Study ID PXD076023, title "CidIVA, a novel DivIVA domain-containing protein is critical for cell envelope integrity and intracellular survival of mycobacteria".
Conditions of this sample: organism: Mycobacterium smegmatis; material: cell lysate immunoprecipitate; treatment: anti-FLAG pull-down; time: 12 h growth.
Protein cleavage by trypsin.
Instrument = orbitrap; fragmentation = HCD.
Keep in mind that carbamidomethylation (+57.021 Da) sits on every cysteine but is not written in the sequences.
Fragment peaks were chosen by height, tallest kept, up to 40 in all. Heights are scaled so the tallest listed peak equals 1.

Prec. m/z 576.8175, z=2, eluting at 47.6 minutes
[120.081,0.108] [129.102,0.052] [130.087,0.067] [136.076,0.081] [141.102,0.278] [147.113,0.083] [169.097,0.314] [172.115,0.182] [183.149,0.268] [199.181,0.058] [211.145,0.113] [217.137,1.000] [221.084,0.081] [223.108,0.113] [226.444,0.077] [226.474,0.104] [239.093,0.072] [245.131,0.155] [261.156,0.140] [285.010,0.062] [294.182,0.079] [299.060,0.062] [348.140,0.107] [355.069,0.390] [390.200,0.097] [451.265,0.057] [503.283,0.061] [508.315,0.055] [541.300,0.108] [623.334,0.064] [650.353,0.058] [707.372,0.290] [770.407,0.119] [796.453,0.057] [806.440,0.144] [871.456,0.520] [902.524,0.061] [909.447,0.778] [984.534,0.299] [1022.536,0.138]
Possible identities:
1. APITFDTLFK [very strong, 99%]
Mods: none
Formula: C56H85N11O15
Monoisotopic mass: 1151.6227 Da
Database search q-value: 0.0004
Order not shown by the fragments: T7-L8
Peak annotations: 120.081 (immonium F); 129.102 (y1-H2O); 130.087 (y1-NH3); 141.102 (a2); 147.113 (y1); 169.097 (b2); 294.182 (y2); 508.315 (y4); 541.300 (y9(2+)); 623.334 (y5); 770.407 (y6); 871.456 (y7); 984.534 (y8)